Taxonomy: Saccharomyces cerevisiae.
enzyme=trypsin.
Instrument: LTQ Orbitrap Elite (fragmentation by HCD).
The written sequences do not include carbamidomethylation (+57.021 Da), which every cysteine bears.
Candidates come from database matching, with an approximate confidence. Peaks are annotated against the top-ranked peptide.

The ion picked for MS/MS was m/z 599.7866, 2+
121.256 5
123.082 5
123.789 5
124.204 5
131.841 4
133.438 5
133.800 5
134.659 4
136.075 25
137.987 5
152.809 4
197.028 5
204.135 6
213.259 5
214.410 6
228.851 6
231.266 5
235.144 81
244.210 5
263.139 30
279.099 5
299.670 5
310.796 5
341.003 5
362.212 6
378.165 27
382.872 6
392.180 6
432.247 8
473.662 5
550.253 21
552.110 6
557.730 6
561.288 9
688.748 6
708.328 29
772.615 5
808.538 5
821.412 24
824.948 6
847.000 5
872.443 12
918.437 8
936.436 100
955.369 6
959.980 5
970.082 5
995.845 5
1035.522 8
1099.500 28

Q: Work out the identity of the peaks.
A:
* 136.08 = imm. Y
* 204.14 = y2
* 235.14 = a2
* 263.14 = b2
* 279.10 = int YD
* 378.17 = b3
* 392.18 = int YDL
* 432.25 = y3
* 550.25 = y8^2
* 561.29 = y4
* 708.33 = y5
* 821.41 = y6
* 872.44 = y7-CH4SO
* 918.44 = y7-H2O
* 936.44 = y7
* 1099.50 = y8

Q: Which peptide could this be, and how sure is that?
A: VYDLM(ox)EK(succ)GK 85%; or VYDLM(ox)EKGK(succ) 15%
The peaks do not settle the modification site.

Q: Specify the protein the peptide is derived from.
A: Alcohol dehydrogenase 3, mitochondrial (ADH3, P07246), residues 356 to 364.

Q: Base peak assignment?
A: The annotation at m/z 936.436 is y7, which stands for the last 7 residues (DLMEKGK), charge 1+.